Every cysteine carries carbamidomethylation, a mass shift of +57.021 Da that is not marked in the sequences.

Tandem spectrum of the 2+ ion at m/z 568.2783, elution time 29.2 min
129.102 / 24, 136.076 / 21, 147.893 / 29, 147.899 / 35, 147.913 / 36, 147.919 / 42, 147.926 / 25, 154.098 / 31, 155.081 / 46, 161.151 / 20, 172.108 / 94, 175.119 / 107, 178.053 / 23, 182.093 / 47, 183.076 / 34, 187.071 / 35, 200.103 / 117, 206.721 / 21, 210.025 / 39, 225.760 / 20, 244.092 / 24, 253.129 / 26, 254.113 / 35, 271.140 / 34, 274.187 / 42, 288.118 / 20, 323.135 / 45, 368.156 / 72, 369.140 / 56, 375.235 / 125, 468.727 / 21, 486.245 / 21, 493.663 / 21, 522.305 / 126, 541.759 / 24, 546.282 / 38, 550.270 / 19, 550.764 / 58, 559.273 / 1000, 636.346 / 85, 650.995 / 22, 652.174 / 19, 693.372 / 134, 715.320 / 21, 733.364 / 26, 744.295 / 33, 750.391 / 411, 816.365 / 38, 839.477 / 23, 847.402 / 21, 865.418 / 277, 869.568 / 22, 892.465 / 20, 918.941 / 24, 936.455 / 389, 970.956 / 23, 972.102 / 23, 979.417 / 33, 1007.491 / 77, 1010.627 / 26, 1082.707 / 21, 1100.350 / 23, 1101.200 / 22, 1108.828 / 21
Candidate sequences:
- QAADGGNFTVR (high, 99%)
Mass error: +0.2 ppm | Bond coverage: 10 of 10 | Source protein: Large ribosomal subunit protein bL19 (rplS, Q3ZZA7) | Position in protein: 65-75 | Species: Dehalococcoides mccartyi | Order not shown by the fragments: none
Explained peaks: a2 172.108; y1 175.119; b2-H2O 182.093; b2-NH3 183.076; int(AD) 187.071; b2 200.103; int(ADG) 244.092; b3-H2O 253.129; b3-NH3 254.113; b3 271.140; y2 274.187; b4-H2O 368.156; b4-NH3 369.140; y3 375.235; y9(2+) 468.727; y4 522.305; prec-H2O(2+) 559.273; y5 636.346; y6 693.372; y7-NH3 733.364; b8-NH3 744.295; y7 750.391; y8-H2O 847.402; y8 865.418; y9 936.455; y10 1007.491

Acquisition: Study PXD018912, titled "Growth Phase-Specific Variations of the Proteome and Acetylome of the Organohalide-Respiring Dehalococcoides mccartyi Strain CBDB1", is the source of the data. The origin of the sample is Dehalococcoides mccartyi CBDB1. The digest was prepared with trypsin.